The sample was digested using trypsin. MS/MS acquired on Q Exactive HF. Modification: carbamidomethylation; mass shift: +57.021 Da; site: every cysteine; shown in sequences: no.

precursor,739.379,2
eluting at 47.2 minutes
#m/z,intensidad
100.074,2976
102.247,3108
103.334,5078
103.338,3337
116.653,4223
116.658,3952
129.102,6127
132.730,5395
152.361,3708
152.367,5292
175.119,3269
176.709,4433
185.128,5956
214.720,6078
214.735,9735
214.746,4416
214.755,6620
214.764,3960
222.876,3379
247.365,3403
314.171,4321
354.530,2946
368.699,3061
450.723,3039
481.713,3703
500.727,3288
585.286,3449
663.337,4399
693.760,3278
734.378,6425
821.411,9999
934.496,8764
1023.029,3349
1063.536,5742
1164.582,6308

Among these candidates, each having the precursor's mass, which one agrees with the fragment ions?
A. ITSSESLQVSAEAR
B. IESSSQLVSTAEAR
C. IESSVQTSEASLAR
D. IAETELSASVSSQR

Selected: D, IAETELSASVSSQR.

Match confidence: 0.99
Annotation: 175.119 [y1 +R], 663.337 [y6], 734.378 [y7 +A], 821.411 [y8 +S], 934.496 [y9 +L], 1063.536 [y10 +E], 1164.582 [y11 +T], 185.128 [b2 +IA], 314.171 [b3 +E]